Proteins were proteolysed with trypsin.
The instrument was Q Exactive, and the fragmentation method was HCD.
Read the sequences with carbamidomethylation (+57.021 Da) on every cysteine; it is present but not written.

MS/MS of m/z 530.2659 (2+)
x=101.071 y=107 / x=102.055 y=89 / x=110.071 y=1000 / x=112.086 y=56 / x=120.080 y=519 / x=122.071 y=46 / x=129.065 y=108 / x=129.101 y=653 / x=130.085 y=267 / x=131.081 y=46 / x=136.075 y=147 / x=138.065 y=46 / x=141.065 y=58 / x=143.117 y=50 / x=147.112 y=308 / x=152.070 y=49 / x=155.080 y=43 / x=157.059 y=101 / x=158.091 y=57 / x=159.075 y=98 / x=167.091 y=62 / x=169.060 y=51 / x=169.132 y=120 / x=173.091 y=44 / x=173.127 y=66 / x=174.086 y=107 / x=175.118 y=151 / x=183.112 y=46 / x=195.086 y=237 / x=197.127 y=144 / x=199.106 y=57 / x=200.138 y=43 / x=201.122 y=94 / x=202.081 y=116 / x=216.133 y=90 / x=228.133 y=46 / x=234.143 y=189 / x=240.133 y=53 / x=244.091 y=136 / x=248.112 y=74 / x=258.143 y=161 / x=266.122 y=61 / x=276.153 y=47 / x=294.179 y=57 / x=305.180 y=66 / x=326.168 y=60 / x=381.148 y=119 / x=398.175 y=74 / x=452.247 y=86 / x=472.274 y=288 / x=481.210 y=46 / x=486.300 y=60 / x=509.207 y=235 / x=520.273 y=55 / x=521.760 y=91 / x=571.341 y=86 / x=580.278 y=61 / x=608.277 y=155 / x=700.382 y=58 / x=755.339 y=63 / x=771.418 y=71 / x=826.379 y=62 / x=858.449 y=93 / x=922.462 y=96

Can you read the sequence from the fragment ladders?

The precursor m/z of 530.2659 at charge 2+ translates to a neutral mass of 1058.517 Da.

y series read C-terminus first; origin at water plus a proton (19.018):
y1 147.112: +128.094 = K
y2 234.143: +87.031 = S
y3 305.180: +71.037 = A
y4 452.247: +147.067 = F
y 922.462: +470.215 = a gap, left open
Spacing between the final y ion and MH+: 137.06 = H

The b ions, taken from the N-terminus, build up from a proton (1.007):
b2 195.086: +194.079 = a gap consistent with G + H
b3 266.122: +71.036 = A
b4 381.148: +115.026 = D
b5 509.207: +128.059 = Q
b6 608.277: +99.070 = V
b7 755.339: +147.062 = F
b8 826.379: +71.040 = A
Going from the last b ion to the whole peptide (MH+ minus water): 215.13 = a gap consistent with K + S

Joining the ladders at b 195.086 and y 922.462: 57.02 = G

Record: peptide HGADQVFASK, matched; mass 1058.515 Da, calculated.

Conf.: 99%
Peak annotations: imm. H 110.07, y1-H2O 129.10, imm. F 120.08, y1 147.11, y1-NH3 130.09, b2 195.09, b5 509.21, y2 234.14, b6 608.28, internal DQ 244.09, b4 381.15, internal GA 129.07, imm. Q 101.07, internal AS 159.08, y9 922.46, y2-H2O 216.13, y4 452.25, b3-H2O 248.11, y3 305.18, b7 755.34, b8 826.38, a2 167.09, a6 580.28, b3 266.12, internal AS-H2O 141.07, internal QV 228.13, internal AS-CO 131.08, a5 481.21, internal QV-CO 200.14